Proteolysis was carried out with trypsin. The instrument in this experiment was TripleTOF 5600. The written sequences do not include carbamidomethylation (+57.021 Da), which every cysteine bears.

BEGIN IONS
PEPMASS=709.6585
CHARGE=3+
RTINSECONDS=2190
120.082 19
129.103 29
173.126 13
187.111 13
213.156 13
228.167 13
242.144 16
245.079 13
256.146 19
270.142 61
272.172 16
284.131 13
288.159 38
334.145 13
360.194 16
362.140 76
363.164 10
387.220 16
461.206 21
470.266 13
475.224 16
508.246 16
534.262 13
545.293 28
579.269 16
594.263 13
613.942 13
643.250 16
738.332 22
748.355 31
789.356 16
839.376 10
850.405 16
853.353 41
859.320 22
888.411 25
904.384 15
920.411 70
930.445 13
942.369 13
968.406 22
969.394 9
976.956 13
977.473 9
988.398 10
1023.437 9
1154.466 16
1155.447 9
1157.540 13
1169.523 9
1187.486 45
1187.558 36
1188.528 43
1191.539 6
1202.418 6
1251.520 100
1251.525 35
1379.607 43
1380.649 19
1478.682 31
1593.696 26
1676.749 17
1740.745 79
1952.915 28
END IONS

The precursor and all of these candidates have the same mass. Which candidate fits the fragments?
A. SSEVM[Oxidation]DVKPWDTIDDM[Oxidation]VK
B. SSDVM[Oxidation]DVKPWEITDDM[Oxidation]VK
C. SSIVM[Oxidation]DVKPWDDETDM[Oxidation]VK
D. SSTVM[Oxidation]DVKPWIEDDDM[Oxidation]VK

Choose C, SSIVM[Oxidation]DVKPWDDETDM[Oxidation]VK. Ion types: b and y; matched: 3 for A, 3 for B, 17 for C and 3 for D.

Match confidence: 0.99
Assigned peaks: 129.103 = y1-H2O | 270.142 = b3-H2O | 288.159 = b3 | 360.194 = int. IVM[Oxidation] | 362.140 = int. VM[Oxidation]D | 387.220 = b4 | 461.206 = int. VM[Oxidation]DV | 475.224 = int. IVM[Oxidation]D | 508.246 = y4 | 534.262 = b5 | 545.293 = y5-CH4SO | 613.942 = y15^3 | 738.332 = y6 | 748.355 = b7 | 853.353 = y7 | 888.411 = y15-CH4SO^2 | 904.384 = y8-CH4SO | 920.411 = y15^2 | 968.406 = y8 | 976.956 = y16^2 | 1154.466 = y9 | 1251.520 = y10 | 1379.607 = y11 | 1478.682 = y12 | 1593.696 = y13 | 1676.749 = y14-CH4SO | 1740.745 = y14 | 1952.915 = y16